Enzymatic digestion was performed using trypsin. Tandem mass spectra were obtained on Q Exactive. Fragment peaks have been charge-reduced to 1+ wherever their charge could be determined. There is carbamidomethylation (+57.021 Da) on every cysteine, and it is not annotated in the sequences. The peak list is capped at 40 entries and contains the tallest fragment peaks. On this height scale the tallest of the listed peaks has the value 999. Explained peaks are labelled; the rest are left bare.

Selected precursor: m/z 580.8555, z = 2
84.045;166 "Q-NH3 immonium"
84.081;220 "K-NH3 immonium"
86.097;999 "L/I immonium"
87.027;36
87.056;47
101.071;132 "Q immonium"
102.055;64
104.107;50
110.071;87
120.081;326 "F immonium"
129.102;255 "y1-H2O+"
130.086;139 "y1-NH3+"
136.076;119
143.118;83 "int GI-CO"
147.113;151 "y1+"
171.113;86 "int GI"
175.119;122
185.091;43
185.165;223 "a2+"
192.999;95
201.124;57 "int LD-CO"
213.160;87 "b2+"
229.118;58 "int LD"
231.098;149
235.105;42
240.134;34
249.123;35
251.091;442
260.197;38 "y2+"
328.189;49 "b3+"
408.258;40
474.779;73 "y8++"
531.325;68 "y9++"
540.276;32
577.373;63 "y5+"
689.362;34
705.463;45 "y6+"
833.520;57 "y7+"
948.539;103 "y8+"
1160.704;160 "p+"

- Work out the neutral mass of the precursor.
  In daltons, 1159.696, from (m/z − 1.00728) × 2.

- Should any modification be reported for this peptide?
  No, none to report.

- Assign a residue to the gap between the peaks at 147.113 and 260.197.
  Subtraction gives 113.084, which matches the residue mass of leucine or isoleucine (L/I) (113.084).

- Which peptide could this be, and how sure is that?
  VLDQKFGIIK
Probability correct: 99%
Also possible: none in contention

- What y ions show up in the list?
  y1, y2, y5, y6, y7, y8 and y9.